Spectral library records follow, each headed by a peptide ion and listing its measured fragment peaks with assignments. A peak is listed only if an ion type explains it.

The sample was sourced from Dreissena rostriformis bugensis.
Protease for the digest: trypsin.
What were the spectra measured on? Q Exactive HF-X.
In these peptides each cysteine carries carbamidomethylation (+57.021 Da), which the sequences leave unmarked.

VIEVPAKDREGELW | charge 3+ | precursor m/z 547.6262
159.092   22 [imm. W];
185.165   100 [a(2)];
205.097   28 [y(1)];
213.160   34 [b(2)];
342.204   24 [b(3)];
600.804   56 [y(10)^2];
904.428   14 [y(7)];
1032.525   15 [y(8)];
1103.563   17 [y(9)];
1200.600   53 [y(10)]
How sure: almost certain

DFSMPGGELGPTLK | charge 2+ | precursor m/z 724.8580
102.055   19 [imm. E];
104.053   16 [imm. M];
120.081   51 [imm. F];
129.102   35 [y(1)-H2O];
147.113   22 [y(1)];
235.108   42 [a(2)];
243.134   12 [int. EL];
263.103   48 [b(2)];
332.124   63 [b(3)-H2O];
350.134   40 [b(3)];
458.297   14 [y(4)];
484.774   25 [y(10)^2];
515.324   18 [y(5)];
871.497   19 [y(9)];
968.542   100 [y(10)]
How sure: almost certain

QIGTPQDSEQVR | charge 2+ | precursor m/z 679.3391
101.072   10 [a(1)];
131.081   18 [int. GT-CO];
159.077   10 [int. GT];
175.120   20 [y(1)];
214.155   43 [a(2)];
224.141   11 [b(2)-H2O];
225.125   10 [b(2)-NH3];
226.119   10 [int. PQ];
242.151   14 [b(2)];
383.194   10 [b(4)-NH3];
479.736   29 [y(8)^2];
618.322   25 [y(5)];
670.337   23 [precursor-H2O^2];
733.351   20 [y(6)];
861.399   13 [y(7)];
958.460   100 [y(8)];
1116.529   50 [y(10)]
How sure: almost certain

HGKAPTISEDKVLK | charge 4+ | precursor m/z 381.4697
102.055   13 [imm. E];
110.072   69 [imm. H];
129.102   100 [y(1)-H2O];
130.086   24 [y(1)-NH3];
147.113   32 [y(1)];
195.087   18 [b(2)];
197.613   8 [b(4)^2];
260.197   17 [y(2)];
287.658   7 [b(6)-H2O^2];
296.664   6 [b(6)^2];
359.266   11 [y(3)];
376.208   10 [b(4)-H2O];
377.217   10 [y(10)^3];
518.756   8 [b(10)^2];
818.460   16 [y(7)]
How sure: almost certain